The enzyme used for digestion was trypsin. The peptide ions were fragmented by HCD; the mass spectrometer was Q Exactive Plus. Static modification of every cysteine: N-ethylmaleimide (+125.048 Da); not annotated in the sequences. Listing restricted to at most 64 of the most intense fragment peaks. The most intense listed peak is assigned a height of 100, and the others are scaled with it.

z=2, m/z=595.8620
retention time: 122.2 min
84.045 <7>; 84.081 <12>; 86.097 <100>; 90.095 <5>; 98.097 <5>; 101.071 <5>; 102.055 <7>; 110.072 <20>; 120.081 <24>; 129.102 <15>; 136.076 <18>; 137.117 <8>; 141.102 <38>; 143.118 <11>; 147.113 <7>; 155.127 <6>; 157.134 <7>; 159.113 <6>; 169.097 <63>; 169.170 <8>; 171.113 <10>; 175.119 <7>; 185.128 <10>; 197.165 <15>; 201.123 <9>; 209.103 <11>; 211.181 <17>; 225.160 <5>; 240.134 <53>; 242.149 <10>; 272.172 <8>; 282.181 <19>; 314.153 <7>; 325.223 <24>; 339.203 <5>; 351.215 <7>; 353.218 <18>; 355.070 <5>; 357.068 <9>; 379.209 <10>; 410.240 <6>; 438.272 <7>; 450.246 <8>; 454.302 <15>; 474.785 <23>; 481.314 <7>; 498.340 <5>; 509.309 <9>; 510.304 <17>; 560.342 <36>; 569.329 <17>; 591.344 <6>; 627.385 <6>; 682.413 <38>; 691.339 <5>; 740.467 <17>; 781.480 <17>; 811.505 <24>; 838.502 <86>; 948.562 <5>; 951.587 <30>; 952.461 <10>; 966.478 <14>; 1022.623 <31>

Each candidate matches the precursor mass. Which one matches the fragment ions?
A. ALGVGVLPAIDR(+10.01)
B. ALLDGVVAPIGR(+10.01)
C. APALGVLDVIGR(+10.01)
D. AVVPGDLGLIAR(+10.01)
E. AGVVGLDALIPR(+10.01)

C, which is APALGVLDVIGR(+10.01). Count the b and y ions that match: 3 for A, 4 for B, 15 for C, 3 for D and 3 for E.

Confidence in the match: almost certain
Fragment annotation: y1+ = 185.128 | y2+ = 242.149 | y4+ = 454.302 | y5+ = 569.329 | y6+ = 682.413 | y7+ = 781.480 | y8+ = 838.502 | y9+ = 951.587 | y10+ = 1022.623 | y11++ = 560.342 | b2+ = 169.097 | b3+ = 240.134 | b4+ = 353.218 | b5+ = 410.240 | b6+ = 509.309 | a2+ = 141.102 | a4+ = 325.223 | a6+ = 481.314 | internal-LG-CO = 143.118 | internal-LG = 171.113 | internal-PAL = 282.181 | internal-PALG = 339.203 | internal-PALGV = 438.272 | immonium L/I = 86.097